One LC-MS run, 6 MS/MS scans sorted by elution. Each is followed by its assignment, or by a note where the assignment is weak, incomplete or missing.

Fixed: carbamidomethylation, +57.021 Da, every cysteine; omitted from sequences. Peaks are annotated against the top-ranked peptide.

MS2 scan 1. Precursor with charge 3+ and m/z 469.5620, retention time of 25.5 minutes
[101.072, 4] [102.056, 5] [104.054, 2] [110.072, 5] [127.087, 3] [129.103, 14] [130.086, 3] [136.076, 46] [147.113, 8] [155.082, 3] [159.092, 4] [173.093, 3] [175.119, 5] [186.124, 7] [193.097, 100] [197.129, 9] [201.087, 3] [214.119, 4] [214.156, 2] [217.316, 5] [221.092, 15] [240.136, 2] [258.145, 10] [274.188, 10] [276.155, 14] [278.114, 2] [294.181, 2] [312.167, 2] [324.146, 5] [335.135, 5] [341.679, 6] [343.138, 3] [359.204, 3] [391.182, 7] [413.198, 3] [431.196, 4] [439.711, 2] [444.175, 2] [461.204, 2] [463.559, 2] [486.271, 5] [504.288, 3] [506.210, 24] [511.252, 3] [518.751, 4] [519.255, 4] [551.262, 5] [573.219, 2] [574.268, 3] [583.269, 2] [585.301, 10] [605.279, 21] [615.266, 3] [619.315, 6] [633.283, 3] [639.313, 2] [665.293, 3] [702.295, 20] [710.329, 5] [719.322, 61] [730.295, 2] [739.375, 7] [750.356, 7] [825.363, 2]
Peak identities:
ion	m/z
y1 +K	147.11
y4 +SNR	504.29
y5 +D	619.32
y6 +M	750.36
y7 2+ +Q	439.71
y9 2+ +SA	518.75
y10 2+ +E	583.27
y1-H2O	129.10
y1-NH3	130.09
y4-H2O	486.27
y7-NH3 2+	431.20
y10-H2O 2+	574.27
b5-H2O	511.25
b6-H2O	639.31
a1	101.07
a2	214.16
parent-H2O 3+	463.56
imm E	102.06
imm M	104.05
y9 2+ iso1	519.26
Peptide: QLESAQMDSNRK
Posterior probability: 0.90
Intensity explained: 16%
Bond coverage: 7 of 11
Protein: Kinesin heavy chain isoform 5C (KIF5C, O60282)

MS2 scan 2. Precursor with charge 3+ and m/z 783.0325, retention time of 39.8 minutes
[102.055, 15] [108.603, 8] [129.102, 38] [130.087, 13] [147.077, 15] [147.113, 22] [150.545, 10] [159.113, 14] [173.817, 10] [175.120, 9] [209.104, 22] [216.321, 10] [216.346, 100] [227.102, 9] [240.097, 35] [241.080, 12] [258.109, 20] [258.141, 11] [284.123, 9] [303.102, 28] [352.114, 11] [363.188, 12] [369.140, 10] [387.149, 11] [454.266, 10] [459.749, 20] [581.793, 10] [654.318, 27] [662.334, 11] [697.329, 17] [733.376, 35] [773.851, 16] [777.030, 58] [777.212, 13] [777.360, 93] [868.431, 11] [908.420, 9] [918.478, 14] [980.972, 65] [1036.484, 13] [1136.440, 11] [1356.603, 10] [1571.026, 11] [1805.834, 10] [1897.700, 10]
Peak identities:
ion	m/z
y1 +K	147.11
y3 +SE	363.19
y6 +EVA	662.33
y7 +A	733.38
y9 +GK	918.48
y9 2+	459.75
y11 2+ +ED	581.79
y18 2+	980.97
y18 3+	654.32
y19 3+ +E	697.33
b2 +EQ	258.11
b3 +E	387.15
b19 2+	1036.48
y1-H2O	129.10
y1-NH3	130.09
y2-H2O	258.14
y4-NH3 2+	209.10
b2-H2O	240.10
b2-NH3	241.08
b3-H2O	369.14
a1	102.06
parent-H2O 3+	777.03
parent-NH3 3+	777.36
internal EP	227.10
internal PEKV	454.27
Peptide: EQEPEKVDTEEDGKAEVASEK
Posterior probability: 0.90
Intensity explained: 65%
Bond coverage: 9 of 20
Protein: A-kinase anchor protein 12 (AKAP12, Q02952)

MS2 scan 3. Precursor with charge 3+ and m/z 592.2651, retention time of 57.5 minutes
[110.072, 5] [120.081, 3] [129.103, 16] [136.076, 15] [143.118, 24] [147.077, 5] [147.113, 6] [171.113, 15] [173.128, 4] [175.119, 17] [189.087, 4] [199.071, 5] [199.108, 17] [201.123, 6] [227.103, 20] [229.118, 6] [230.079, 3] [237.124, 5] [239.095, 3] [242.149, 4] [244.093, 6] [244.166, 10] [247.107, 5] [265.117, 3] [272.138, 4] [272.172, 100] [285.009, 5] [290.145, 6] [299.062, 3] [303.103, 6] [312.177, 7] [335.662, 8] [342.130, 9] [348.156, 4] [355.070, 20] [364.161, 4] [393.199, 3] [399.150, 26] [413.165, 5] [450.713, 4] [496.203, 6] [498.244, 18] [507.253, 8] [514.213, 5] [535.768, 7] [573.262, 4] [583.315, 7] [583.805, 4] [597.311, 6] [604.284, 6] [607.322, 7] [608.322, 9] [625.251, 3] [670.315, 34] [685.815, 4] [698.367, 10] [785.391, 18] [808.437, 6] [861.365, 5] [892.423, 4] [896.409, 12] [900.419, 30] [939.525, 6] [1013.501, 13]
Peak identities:
ion	m/z
y1 +R	175.12
y2 +P	272.17
y5 +GED	573.26
y6 +P	670.32
y6 2+	335.66
y8 +PE	896.41
b2 +YT	265.12
b2-H2O	247.11
b3-H2O	348.16
b8-H2O	861.37
a2	237.12
internal PED	342.13
internal PGED	399.15
internal PEDA	413.17
internal PGEDP	496.20
internal PEDAT	514.21
imm Y	136.08
Peptide: YTTPEDATPEPGEDPR
Posterior probability: 0.90
Intensity explained: 40%
Bond coverage: 6 of 15
Protein: Guanine nucleotide-binding protein G(s) subunit alpha isoforms short (GNAS, P63092)

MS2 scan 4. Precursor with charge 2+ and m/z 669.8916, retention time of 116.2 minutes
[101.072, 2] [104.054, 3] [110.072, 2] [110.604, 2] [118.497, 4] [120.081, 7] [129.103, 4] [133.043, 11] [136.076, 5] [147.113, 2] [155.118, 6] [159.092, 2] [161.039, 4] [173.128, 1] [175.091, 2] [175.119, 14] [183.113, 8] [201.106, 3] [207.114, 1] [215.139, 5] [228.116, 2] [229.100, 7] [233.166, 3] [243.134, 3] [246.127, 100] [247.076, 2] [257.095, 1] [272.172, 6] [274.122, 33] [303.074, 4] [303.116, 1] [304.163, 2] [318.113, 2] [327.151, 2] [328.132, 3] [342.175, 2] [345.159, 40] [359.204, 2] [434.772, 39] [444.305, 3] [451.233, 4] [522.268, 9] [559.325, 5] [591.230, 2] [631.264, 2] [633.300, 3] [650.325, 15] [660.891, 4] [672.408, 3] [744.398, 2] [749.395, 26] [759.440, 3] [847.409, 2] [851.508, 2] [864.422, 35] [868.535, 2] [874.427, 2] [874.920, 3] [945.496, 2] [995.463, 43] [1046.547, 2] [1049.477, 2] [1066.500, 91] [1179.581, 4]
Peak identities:
ion	m/z
y1 +R	175.12
y3 +RI	444.31
y5 +LD	672.41
y7 +PV	868.54
y7 2+	434.77
b2 +EI	243.13
y7-NH3	851.51
a2	215.14
parent-H2O 2+	660.89
Peptide: EIIDPVLDRIR
Posterior probability: 0.90
Intensity explained: 12%
Bond coverage: 5 of 10
Protein: Tubulin alpha-4A chain (TUBA4A, P68366)
Looks chimeric with: CLAMDVQAFER (2+), giving b2 274.12, y2 304.16, b3 345.16, y3 451.23, y4 522.27, b5 591.23, y5 650.33, y6 749.40, y7 864.42, y8 995.46, y9 1066.50, y10 1179.58

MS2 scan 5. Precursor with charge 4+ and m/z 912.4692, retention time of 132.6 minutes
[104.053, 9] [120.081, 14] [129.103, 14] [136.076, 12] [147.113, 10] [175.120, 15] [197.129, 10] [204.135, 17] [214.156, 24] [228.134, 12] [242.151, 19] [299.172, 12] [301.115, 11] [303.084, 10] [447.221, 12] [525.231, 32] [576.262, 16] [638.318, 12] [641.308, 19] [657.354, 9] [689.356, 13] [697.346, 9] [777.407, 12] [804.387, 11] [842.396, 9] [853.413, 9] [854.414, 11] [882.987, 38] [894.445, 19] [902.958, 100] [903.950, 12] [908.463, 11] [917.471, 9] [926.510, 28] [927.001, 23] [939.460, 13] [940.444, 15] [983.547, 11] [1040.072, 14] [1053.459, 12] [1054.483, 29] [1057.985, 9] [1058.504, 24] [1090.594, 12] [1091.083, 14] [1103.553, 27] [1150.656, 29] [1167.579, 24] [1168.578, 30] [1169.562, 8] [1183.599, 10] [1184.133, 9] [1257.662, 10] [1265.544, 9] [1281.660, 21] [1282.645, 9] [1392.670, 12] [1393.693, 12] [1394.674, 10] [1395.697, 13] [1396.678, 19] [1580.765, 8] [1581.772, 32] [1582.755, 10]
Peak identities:
ion	m/z
y1 +R	175.12
y17 2+	882.99
y18 2+ +S	926.51
y20 2+ +NL	1040.07
y21 2+ +T	1090.59
b12 2+	641.31
b30 2+	1580.77
b27-NH3 2+	1394.67
imm F	120.08
Peptide: FNGGGHINHSIFWTNLSPNGGGEPKGELLEAIKR
Posterior probability: 0.60
Runners-up: none of these, probability 0.40

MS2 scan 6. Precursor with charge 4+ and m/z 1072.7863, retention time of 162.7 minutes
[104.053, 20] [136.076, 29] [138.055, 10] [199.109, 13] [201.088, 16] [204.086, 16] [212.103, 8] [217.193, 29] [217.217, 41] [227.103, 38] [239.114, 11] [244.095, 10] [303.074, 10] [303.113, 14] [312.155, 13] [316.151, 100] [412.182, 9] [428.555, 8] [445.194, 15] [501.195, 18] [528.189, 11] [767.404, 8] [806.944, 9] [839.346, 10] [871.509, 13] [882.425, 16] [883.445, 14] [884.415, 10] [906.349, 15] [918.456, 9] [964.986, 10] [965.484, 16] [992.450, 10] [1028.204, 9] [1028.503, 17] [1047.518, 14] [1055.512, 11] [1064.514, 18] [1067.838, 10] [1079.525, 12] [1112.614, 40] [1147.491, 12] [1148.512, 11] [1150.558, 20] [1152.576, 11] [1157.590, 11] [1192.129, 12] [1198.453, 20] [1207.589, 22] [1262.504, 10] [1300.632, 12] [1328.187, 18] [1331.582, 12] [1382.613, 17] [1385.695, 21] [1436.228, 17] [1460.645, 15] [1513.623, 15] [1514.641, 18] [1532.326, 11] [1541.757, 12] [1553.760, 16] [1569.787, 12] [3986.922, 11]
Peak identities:
ion	m/z
y8	871.51
y20 2+	1192.13
y23 2+ +GSQ	1328.19
y28 2+	1569.79
b2 +HT	239.11
b10	965.48
b11 +N	1079.53
b12 +A	1150.56
b13 +G	1207.59
imm M	104.05
Peptide: HTGPGILSMANAGPNTNGSQFFICTAKTEWLDGKHVVFGK
Posterior probability: 0.60
Runners-up: none of these, probability 0.40

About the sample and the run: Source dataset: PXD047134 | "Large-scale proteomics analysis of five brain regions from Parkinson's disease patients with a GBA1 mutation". Taxon: Homo sapiens. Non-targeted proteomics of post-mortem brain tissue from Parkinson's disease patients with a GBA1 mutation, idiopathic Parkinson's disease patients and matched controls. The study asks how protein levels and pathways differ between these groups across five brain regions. Recorded for this sample: material: brain tissue; clinical group: idiopathic Parkinson's disease. Protease for the digest: trypsin. The fragmentation method was HCD, and the measurements were made on Q Exactive HF.